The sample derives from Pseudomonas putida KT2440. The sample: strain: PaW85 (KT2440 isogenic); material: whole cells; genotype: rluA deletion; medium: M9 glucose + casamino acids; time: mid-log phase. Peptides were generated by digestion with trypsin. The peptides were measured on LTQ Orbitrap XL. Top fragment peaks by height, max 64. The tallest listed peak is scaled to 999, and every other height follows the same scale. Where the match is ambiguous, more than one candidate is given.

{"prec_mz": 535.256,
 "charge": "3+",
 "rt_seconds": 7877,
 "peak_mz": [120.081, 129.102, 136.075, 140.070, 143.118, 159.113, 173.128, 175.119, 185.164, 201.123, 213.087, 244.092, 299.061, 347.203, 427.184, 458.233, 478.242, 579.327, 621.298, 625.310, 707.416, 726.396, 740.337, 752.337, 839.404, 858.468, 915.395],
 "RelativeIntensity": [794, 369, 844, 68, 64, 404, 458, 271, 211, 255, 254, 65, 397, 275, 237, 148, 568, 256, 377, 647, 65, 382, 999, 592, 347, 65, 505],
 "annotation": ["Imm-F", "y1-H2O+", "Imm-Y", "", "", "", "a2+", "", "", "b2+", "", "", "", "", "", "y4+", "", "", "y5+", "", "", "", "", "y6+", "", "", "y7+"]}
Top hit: ISVGANFYMYSHSK
Confidence in the match: very likely, 90%
Elemental formula: C73H106N18O21S
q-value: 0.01
From protein: PIN like domain-containing protein (PP_3067, Q88ID2)
Species: Pseudomonas putida
Observed mass: 1602.746 Da